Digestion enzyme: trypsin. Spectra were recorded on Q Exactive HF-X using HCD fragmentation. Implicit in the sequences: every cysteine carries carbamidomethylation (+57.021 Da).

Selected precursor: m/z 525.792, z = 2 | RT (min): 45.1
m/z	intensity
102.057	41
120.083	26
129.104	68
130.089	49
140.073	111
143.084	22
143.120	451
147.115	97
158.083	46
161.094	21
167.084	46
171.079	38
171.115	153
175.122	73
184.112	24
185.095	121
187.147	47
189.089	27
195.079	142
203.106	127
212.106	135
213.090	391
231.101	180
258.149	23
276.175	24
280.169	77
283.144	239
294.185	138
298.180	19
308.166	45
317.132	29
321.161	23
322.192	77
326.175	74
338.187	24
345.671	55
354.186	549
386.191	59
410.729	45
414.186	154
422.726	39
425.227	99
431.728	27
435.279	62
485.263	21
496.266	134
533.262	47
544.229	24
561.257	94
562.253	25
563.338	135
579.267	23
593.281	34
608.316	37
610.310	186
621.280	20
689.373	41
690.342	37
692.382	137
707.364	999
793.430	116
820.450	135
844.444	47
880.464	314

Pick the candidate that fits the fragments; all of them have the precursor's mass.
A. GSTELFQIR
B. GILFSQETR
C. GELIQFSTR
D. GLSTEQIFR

It is D, GLSTEQIFR.

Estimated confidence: 0.99
Peak annotations:
y(1) +R	175.122
y(2) +F	322.192
y(3) +I	435.279
y(4) +Q	563.338
y(5) +E	692.382
y(6) +T	793.430
y(7) +S	880.464
b(2) +GL	171.115
b(3) +S	258.149
y(7)-H2O^2+	431.728
a(2)	143.120
immonium E	102.057
immonium F	120.083
Looks chimeric with: ETLPNAMFK [z=2] - y(1) 147.115, b(2) 231.101, y(2) 294.185, y(3) 425.227, y(4) 496.266, y(5) 610.310, y(6) 707.364, y(7) 820.450